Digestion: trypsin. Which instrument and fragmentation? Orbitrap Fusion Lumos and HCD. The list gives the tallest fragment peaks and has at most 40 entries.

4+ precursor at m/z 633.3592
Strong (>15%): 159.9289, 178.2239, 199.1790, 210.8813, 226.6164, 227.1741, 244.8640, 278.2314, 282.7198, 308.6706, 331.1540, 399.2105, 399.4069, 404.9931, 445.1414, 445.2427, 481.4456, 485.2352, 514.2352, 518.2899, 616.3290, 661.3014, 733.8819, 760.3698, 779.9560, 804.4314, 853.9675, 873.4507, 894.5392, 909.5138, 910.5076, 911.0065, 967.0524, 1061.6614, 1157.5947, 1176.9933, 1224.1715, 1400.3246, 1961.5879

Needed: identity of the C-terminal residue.
The residue is arginine (R).

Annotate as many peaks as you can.
ion	m/z
a2	199.1790
b2	227.1741
y5 2+	331.1540
y3	399.2105
y4	514.2352
y5	661.3014
y6	760.3698
b15 2+	779.9560
y14 2+	804.4314
y15 2+	853.9675
y7	873.4507
y16 2+	910.5076
y16 2+ iso1	911.0065
y17 2+	967.0524
y10	1157.5947

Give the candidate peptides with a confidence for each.
LLADGQLLVVTHLGQVLVFDSHR (99%)

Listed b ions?
b2 and b15.